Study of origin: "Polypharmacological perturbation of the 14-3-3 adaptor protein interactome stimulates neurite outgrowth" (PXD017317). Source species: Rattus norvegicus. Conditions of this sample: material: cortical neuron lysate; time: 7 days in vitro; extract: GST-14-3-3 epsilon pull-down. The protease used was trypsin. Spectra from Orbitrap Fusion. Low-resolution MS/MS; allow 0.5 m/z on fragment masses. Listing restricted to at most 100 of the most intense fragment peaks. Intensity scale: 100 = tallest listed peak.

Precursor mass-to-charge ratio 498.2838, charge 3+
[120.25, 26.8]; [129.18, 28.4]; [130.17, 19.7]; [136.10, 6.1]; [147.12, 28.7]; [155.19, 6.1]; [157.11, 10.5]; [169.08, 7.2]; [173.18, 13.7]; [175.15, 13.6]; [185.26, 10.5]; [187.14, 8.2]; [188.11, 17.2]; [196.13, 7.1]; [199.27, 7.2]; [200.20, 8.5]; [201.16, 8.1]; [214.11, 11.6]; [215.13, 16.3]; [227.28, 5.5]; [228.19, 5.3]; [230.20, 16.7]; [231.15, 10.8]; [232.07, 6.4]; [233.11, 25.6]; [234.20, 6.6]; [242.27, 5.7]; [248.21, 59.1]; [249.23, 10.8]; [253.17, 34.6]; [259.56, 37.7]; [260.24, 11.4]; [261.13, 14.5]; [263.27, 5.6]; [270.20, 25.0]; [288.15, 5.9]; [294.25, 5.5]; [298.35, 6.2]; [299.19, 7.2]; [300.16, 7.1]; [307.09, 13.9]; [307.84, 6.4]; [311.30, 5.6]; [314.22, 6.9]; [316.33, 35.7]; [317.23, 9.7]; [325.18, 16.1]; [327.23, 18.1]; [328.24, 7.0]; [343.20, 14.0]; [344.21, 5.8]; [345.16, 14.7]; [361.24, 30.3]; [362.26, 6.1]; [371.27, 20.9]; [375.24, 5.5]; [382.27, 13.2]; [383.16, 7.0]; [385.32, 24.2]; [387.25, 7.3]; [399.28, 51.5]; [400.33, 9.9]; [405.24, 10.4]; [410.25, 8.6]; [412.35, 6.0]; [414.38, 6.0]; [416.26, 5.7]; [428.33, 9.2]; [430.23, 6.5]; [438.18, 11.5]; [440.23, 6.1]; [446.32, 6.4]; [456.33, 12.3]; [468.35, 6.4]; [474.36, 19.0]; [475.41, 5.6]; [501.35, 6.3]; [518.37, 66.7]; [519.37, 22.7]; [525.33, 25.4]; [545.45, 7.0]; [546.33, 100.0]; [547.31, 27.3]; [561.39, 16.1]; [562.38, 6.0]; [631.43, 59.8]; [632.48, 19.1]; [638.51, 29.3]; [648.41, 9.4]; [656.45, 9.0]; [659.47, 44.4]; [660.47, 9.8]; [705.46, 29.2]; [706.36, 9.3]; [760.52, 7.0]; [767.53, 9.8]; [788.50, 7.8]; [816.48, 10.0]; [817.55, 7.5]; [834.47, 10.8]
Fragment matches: 120.25: imm(F), 147.12: y1, 200.20: b3++, 230.20: y2-H2O, 242.27: a2, 248.21: y2, 253.17: b2-NH3, 270.20: b2, 325.18: y6++, 361.24: y3, 362.26: y3 M+1, 371.27: a3, 382.27: b3-NH3, 399.28: b3, 400.33: b3 M+1, 456.33: y4-H2O, 474.36: y4, 475.41: y4 M+1, 518.37: a4, 546.33: b4, 547.31: b4 M+1, 561.39: y5, 562.38: y5 M+1, 631.43: a5 or y6-NH3, 648.41: y6, 659.47: b5, 660.47: b5 M+1, 705.46: y7, 706.36: y7 M+1, 788.50: b6, 834.47: y8
Possible identities:
1. LREFLEGSSLITK | near certain, 99%
PTMs: none | Molecular formula: C67H113N17O21 | Calculated mass: 1491.8297 Da | Mass error: -0.1 ppm | Share of listed intensity explained: 50% | Protein match: SLIT-ROBO Rho GTPase-activating protein 1 (Srgap1, F1M287) | Location: 443-455 | Organism: Rattus norvegicus | Neutral mass: 1491.830 Da | Order not fixed by the main ion series: L1-R2